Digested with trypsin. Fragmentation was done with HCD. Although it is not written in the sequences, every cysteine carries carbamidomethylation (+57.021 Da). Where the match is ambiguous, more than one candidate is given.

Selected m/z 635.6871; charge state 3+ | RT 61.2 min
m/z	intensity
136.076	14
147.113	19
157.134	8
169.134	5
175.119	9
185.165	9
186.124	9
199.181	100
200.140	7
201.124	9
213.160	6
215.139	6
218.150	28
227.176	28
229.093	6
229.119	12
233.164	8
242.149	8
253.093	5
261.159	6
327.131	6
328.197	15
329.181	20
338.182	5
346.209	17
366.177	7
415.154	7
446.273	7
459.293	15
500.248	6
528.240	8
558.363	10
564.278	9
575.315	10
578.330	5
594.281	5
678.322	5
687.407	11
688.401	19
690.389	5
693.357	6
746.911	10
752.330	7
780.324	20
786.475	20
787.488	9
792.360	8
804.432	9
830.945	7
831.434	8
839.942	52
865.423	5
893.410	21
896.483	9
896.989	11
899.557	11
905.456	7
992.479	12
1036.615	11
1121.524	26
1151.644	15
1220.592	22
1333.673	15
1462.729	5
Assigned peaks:
* 199.18 = a2
* 839.94 = y15^2
* 227.18 = b2
* 218.15 = y2
* 786.48 = y7
* 329.18 = y3-NH3
* 147.11 = y1
* 346.21 = y3
* 459.29 = y4
* 1151.64 = y10
* 328.20 = y3-H2O
* 229.12 = int LD
* 1036.62 = y9
* 896.99 = y16^2 iso1
* 899.56 = y8
* 687.41 = y6
* 558.36 = y5
* 746.91 = y13^2
* 201.12 = y2-NH3
* 896.48 = y16^2
* 185.17 = int IV-CO
* 242.15 = int IQ
* 831.43 = y15-NH3^2
* 830.95 = y15-H2O^2
* 366.18 = int LDH
* 200.14 = y2-H2O
* 415.15 = int ADNN
* 229.09 = int NN
* 213.16 = int IV
* 253.09 = int DH
Peptide candidates:
#1 IIADNNLDHIVEVIQAK (confident)
Modified residues: none | Formula: C84H141N23O27 | Monoisotopic mass: 1904.0367 Da | Matched intensity: 60% | Cleavages seen: 13 of 16 | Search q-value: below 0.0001 | Neutral mass: 1904.039 Da